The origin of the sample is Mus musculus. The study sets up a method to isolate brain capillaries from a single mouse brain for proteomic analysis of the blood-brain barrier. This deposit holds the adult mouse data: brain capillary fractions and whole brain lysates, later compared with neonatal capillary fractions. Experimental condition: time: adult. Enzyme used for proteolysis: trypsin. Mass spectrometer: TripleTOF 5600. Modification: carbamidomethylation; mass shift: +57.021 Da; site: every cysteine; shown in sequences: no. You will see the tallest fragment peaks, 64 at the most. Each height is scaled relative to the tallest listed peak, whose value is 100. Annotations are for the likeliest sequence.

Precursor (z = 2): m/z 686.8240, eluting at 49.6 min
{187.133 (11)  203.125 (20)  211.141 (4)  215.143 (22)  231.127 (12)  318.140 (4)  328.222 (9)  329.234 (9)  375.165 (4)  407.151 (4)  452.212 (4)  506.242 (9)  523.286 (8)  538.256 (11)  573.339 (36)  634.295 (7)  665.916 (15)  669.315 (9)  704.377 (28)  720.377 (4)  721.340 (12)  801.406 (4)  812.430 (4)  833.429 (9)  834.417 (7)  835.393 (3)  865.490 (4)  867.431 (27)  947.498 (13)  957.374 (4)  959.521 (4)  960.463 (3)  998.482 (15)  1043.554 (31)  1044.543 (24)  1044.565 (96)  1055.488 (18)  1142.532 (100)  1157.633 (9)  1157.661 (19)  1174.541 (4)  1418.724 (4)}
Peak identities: 573.339 [y5], 704.377 [y6], 867.431 [y7], 998.482 [y8], 1055.488 [y9], 1142.532 [y10], 375.165 [b4], 203.125 [a2]
ID: MVSGMYMGELVR (99%)
Modifications: none; Monoisotopic mass: 1371.6349 Da; Precursor mass error: -1.1 ppm; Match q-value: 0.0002; Protein match: Hexokinase-1 (Hk1, P17710); Position in protein: 352-363; Organism: Mus musculus; Observed mass: 1371.633 Da